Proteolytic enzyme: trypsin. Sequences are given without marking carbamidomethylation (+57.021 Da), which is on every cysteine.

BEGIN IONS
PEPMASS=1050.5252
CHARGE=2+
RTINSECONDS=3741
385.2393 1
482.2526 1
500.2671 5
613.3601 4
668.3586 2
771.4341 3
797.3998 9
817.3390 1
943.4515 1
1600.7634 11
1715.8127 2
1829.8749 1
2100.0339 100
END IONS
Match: ITGLDPAEPCFQGTPELVR, 90%
Monoisotopic mass: 2099.0357 Da | Precursor mass error: +0.1 ppm | Matched intensity: 98% | Bond coverage: 7 of 18 | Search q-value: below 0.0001 | Observed mass: 2099.036 Da | Residues the ladder does not order: I1-T2, G3-L4, P6-A7, P9-Q12, G13-T14, P15-R19
Identified fragments:
m/z 385.24: b4
m/z 482.25: b5-18
m/z 500.27: b5
m/z 613.36: y5
m/z 668.36: b7
m/z 771.43: y7
m/z 797.40: b8
m/z 943.45: y17^2+
m/z 1600.76: y14
m/z 1715.81: y15
m/z 2100.03: precursor